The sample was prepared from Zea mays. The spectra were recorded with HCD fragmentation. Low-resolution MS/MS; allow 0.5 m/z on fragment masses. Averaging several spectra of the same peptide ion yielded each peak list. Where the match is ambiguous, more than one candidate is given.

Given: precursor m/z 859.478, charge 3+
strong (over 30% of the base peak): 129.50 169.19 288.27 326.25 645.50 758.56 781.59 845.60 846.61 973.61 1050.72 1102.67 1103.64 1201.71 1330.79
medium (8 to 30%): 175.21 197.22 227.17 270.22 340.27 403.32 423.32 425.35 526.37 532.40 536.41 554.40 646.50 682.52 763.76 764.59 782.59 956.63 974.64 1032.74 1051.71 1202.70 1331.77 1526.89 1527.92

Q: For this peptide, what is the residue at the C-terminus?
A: Arginine, i.e. R.

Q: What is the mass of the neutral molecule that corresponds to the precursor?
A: 2575.412 Da, from (m/z − 1.00728) × 3.

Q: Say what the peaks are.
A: y1 +R at 175.21 | y2 +L at 288.27 | y3 +D at 403.32 | y4 +E at 532.40 | y5 +L at 645.50 | y6 +I at 758.56 | y7 +S at 845.60 | y7^2 at 423.32 | y8 +Q at 973.61 | y9 +E at 1102.67 | y10 +V at 1201.71 | y11 +E at 1330.79 | y13 +PV at 1526.89 | b7 at 781.59 | b10 +PAT at 1050.72 | y2-18 at 270.22 | y8-17 at 956.63 | b10-18 at 1032.74 | y5 M+1 at 646.50 | b7 M+1 at 782.59 | y7 M+1 at 846.61 | y8 M+1 at 974.64 | b10 M+1 at 1051.71 | y9 M+1 at 1103.64 | y10 M+1 at 1202.70 | y11 M+1 at 1331.77 | y13 M+1 at 1527.92

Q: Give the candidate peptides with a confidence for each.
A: VKPELTLPATPVEVEQSILEDLR (very strong, 99%)

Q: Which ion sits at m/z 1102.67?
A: At m/z 1102.67 the ion is y9, which denotes the last 9 residues (EQSILEDLR), charge 1+.

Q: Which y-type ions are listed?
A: y1, y2, y3, y4, y5, y6, y7, y8, y9, y10, y11 and y13.

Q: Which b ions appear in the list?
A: b7 and b10.